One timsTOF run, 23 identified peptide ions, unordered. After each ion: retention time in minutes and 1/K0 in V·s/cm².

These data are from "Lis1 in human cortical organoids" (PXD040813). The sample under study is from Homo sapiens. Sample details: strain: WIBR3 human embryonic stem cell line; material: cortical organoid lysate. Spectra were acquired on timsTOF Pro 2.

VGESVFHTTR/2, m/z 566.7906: 16.9 min, 1/K0 0.875
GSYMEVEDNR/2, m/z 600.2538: 20.5 min, 1/K0 0.887
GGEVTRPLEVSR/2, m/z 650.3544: 18.4 min, 1/K0 0.904
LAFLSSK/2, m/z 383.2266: 33.3 min, 1/K0 0.718
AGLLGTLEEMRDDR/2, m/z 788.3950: 55.9 min, 1/K0 1.040
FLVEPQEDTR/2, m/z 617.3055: 33.3 min, 1/K0 0.888
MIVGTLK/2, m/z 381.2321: 26.4 min, 1/K0 0.712
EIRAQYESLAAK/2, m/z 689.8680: 24.9 min, 1/K0 0.950
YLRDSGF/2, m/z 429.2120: 23.6 min, 1/K0 0.777
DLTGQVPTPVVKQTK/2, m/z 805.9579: 36.4 min, 1/K0 1.023
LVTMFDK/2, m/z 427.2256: 34.7 min, 1/K0 0.745
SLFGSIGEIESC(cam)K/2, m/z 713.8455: 58.2 min, 1/K0 0.956
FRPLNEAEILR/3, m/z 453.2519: 46.3 min, 1/K0 0.751
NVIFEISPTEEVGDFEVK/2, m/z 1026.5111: 75.0 min, 1/K0 1.122
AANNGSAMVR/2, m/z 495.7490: 5.8 min, 1/K0 0.779
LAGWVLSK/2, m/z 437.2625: 43.1 min, 1/K0 0.752
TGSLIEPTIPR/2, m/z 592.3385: 45.1 min, 1/K0 0.850
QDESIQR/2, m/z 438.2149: 13.4 min, 1/K0 0.767
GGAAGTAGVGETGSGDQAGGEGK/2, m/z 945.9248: 12.2 min, 1/K0 1.028
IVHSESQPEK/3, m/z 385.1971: 3.8 min, 1/K0 0.664
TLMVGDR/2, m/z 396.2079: 16.4 min, 1/K0 0.710
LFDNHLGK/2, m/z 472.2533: 19.5 min, 1/K0 0.793
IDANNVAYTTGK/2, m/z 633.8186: 22.7 min, 1/K0 0.891